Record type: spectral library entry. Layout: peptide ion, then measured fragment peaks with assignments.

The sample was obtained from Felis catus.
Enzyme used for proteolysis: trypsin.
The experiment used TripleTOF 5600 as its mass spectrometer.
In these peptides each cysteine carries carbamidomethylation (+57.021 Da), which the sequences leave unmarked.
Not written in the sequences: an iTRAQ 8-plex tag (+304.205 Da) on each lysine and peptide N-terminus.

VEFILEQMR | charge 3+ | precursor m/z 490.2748
<peaks>
101.0709 <47> (imm(Q))
102.0519 <35>
103.0543 <57>
104.0536 <35> (imm(M))
112.0851 <46> (imm(R-NH3))
129.0654 <67>
141.0878 <29>
141.0988 <78>
143.1009 <106>
145.0975 <50>
145.1063 <67>
147.0742 <28>
147.1015 <35>
147.1114 <78>
153.1060 <104>
158.0915 <179> (y1-NH3)
159.0976 <50>
166.0977 <35>
167.0800 <73>
174.0654 <43>
175.1182 <254> (y1)
188.1522 <38>
199.1812 <64>
201.1839 <92>
203.1856 <25>
212.1019 <25>
214.1017 <46>
215.1444 <82>
219.1911 <46>
227.1782 <28>
229.1184 <26>
231.1181 <35>
233.1707 <53>
240.0977 <99> (internal-EQ-H2O)
242.0964 <46>
243.1321 <110> (internal-LE)
249.1241 <53>
258.1047 <53> (internal-EQ)
258.1331 <26>
261.1551 <32>
277.1203 <35>
289.1371 <172> (y2-NH3)
290.1230 <28>
304.2217 <60>
304.2490 <21>
305.2084 <211> (whole tag)
306.1581 <53> (y2)
315.1427 <26>
344.1317 <18>
345.1785 <18>
356.1715 <25>
357.1535 <21>
371.1496 <21>
371.1970 <111>
376.2737 <32>
376.2942 <101>
399.1733 <96>
399.2003 <21>
400.1707 <60>
403.2639 <30>
403.3004 <32>
404.2783 <532> (b1)
405.2696 <25>
405.2966 <32>
416.2097 <32>
417.1829 <40>
417.1965 <65> (y3-NH3)
434.2228 <294> (y3)
467.2015 <22>
484.2683 <18> (precursor-H2O+++)
505.3085 <39>
505.3328 <119> (a2)
528.2266 <21>
529.2146 <42>
532.3325 <43>
533.3180 <1000> (b2)
533.3523 <117>
534.3470 <27>
545.2391 <37> (y4-H2O)
545.2724 <21>
546.2432 <42> (y4-NH3)
563.2557 <346> (y4)
563.2817 <150>
634.3917 <32>
642.3101 <25>
651.4077 <21>
652.3990 <200> (a3)
659.3326 <46>
676.3205 <169>
676.3436 <602> (y5)
676.3967 <75>
680.3645 <120>
680.3915 <258> (b3)
680.4289 <74>
765.4988 <21>
789.4232 <114> (y6)
789.4440 <142>
793.4677 <60> (b4)
936.4789 <50> (y7)
936.5214 <25>
</peaks>
P(correct): 0.99

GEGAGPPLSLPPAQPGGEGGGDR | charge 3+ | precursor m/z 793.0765
<peaks>
141.0965 <146>
143.1015 <138>
145.1071 <80>
147.1084 <115>
157.0964 <210>
167.0812 <184>
175.1191 <301> (y1)
185.0900 <125>
201.1823 <453>
203.1830 <171>
219.1913 <291>
221.1936 <85>
255.1454 <137>
266.1488 <77>
272.1615 <115>
272.1731 <347>
280.1647 <124>
297.1573 <138>
305.2089 <202>
333.1875 <307>
362.2331 <86> (b1)
366.2137 <86>
376.2824 <111>
377.2183 <99>
394.2065 <166>
394.2225 <120>
404.2740 <366>
413.2010 <165>
461.2107 <183> (y5)
491.2729 <86> (b2)
506.2180 <118>
529.2986 <77>
529.3151 <93>
548.2919 <177> (b3)
591.3264 <81>
619.3287 <276> (b4)
619.3475 <99>
623.3754 <92>
676.3494 <827> (b5)
676.3706 <531>
704.4534 <78>
704.4758 <189>
773.4000 <83>
773.4134 <87> (b6)
801.3475 <617> (y9)
833.4816 <106>
833.5028 <346>
833.5156 <386>
833.5399 <108>
941.4873 <100>
941.5135 <94>
948.5081 <178>
948.5386 <409>
948.5638 <166>
1000.4627 <119> (y11)
1027.5059 <83>
1052.5459 <176>
1052.5741 <204> (b9-H2O)
1052.6086 <75>
1061.6012 <90>
1061.6376 <203>
1069.3702 <100>
1069.3975 <141>
1069.4213 <139>
1070.5847 <105> (b9)
1070.6224 <102>
1097.4785 <138>
1097.5031 <244> (y12)
1097.5408 <105>
1148.6522 <590>
1148.7075 <79>
1149.6853 <77>
1165.6293 <86> (b10-H2O)
1176.5414 <131> (y13-H2O)
1182.4611 <311>
1182.4958 <316>
1182.5378 <103>
1194.5012 <98>
1194.5482 <303> (y13)
1194.5540 <552>
1195.5907 <79>
1245.6621 <89>
1245.6995 <310>
1245.7043 <689>
1245.7313 <164>
1245.7609 <95>
1280.6088 <268>
1280.6528 <490>
1280.7029 <130> (b11)
1281.5208 <122>
1281.5519 <236>
1281.5774 <284>
1281.6831 <118>
1358.7975 <197>
1366.6724 <122>
1438.7351 <86>
1444.7340 <82>
1444.7793 <92>
1584.8506 <1000>
1584.9097 <184>
</peaks>
P(correct): 0.99

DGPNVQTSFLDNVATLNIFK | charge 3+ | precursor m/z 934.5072
<peaks>
110.0732 <165>
141.0958 <165>
149.1155 <275>
159.0917 <193>
175.1238 <193>
183.1167 <165>
186.1135 <173>
187.1454 <139>
201.1837 <235>
203.1811 <428>
205.1888 <345>
207.1141 <138>
211.1382 <173>
212.1016 <145>
219.1926 <194>
221.1950 <333>
223.2070 <201>
228.1321 <248>
229.1191 <303>
262.1486 <441>
305.2089 <358> (whole tag)
314.1271 <125>
323.2253 <138>
331.1806 <125>
343.1604 <165> (internal-LDN)
358.1928 <173>
371.1850 <118>
376.1818 <358> (internal-FLD)
377.1732 <220>
410.1931 <165>
418.2813 <193>
419.2331 <138>
420.2366 <691> (b1)
442.2198 <193>
446.3321 <138>
451.3027 <387>
451.3266 <386> (y1)
477.2691 <160> (b2)
499.7529 <220>
521.2353 <165>
534.2728 <165>
537.3000 <165>
561.2455 <138>
577.2629 <166>
598.3610 <276>
598.3917 <664> (y2)
603.3171 <208>
612.3956 <228>
620.3372 <181>
639.3576 <138>
658.3039 <139>
670.3615 <138>
687.3691 <173>
688.3549 <937> (b4)
692.3397 <147>
711.4634 <194> (y3)
740.3899 <138>
757.3976 <138>
757.4200 <248>
759.4012 <303>
759.4319 <220>
774.4452 <148>
787.4001 <1000>
787.4285 <228> (b5)
787.4587 <275>
789.4199 <129>
805.3666 <138>
806.4107 <193>
808.4644 <208>
825.4780 <165>
825.5068 <496> (y4)
846.4238 <201>
855.4553 <146>
862.4886 <139>
871.4971 <200>
887.4634 <250>
909.4924 <181>
915.4768 <767> (b6)
915.5177 <193>
938.6000 <270> (y5)
1016.5177 <125> (b7)
1017.4836 <139>
1017.5441 <180>
1039.6390 <414> (y6)
1052.5592 <153>
1067.5389 <393>
1069.4994 <138>
1077.5829 <138>
1085.5176 <303>
1085.5593 <331> (b8-H2O)
1085.5941 <138>
1093.6775 <165> (y7-NH3)
1103.5515 <318> (b8)
1110.6844 <248> (y7)
1111.6609 <359>
1232.6172 <339> (b9-H2O)
1250.5819 <200>
1251.6515 <228>
1363.7046 <193> (b10)
1478.7067 <235> (b11)
</peaks>
P(correct): 0.99